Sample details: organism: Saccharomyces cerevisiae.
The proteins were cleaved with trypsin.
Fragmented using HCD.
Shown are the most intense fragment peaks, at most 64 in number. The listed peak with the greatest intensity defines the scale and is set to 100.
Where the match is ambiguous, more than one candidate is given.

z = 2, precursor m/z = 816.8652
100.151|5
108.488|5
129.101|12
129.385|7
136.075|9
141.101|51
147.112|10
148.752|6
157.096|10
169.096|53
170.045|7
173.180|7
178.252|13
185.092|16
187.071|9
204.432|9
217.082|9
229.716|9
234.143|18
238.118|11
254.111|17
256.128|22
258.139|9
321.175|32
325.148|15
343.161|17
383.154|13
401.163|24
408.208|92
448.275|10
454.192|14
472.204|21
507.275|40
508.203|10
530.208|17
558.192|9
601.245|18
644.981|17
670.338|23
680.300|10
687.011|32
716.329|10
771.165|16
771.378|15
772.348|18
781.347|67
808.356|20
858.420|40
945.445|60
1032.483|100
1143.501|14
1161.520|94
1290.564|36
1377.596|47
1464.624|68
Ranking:
1) APSSEESSSTYVSSSK 99%
Formula: C66H105N17O31
Mass error: -0.2 ppm
Matched intensity: 84%
Bond coverage: 15 of 15
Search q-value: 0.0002
Matched peaks: 129.101 y1-H2O; 136.075 imm Y; 141.101 a2; 147.112 y1; 157.096 int PS-CO; 169.096 b2; 185.092 int PS; 217.082 int SE; 234.143 y2; 238.118 b3-H2O; 256.128 b3; 321.175 y3; 325.148 b4-H2O; 343.161 b4; 401.163 int PSSE; 408.208 y4; 454.192 b5-H2O; 472.204 b5; 507.275 y5; 530.208 int PSSEE; 601.245 b6; 670.338 y6; 680.300 y13-H2O++; 771.378 y7; 772.348 y15-H2O++; 781.347 y15++; 808.356 p-NH3++; 858.420 y8; 945.445 y9; 1032.483 y10; 1143.501 y11-H2O; 1161.520 y11; 1290.564 y12; 1377.596 y13; 1464.624 y14